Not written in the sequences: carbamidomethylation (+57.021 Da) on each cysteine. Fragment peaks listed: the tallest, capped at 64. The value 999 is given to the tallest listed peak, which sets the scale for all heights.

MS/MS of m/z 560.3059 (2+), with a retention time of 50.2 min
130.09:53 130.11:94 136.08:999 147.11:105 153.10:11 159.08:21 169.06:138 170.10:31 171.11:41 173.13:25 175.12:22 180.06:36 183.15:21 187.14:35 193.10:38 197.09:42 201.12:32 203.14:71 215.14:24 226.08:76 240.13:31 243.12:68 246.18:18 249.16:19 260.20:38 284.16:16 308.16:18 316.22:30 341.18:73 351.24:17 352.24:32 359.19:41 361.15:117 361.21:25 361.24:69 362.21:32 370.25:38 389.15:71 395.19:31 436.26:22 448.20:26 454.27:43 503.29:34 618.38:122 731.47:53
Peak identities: immonium Y (136.08); b2 (169.06); y6 (618.38); a4 (361.15); y1 (147.11); b3 (226.08); b4 (389.15); y3 (361.24); y7 (731.47); y1-NH3 (130.09); internal LG (171.11); internal GTVT (359.19); y2 (260.20); internal TI-CO (187.14); internal TV (201.12); internal TV-CO (173.13); internal TI (215.14); internal GT (159.08)
Peptide: AN(-nh3)GYLGTVTIK
Confidence: medium

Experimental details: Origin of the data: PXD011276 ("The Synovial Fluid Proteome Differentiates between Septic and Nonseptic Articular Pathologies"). Species of origin: Equus caballus. The sample: material: synovial fluid; health: osteoarthritis; extract: ProteoMiner low-abundance protein enrichment, on-bead tryptic digest. Enzymatic digestion was performed using trypsin. Instrument used: Q Exactive.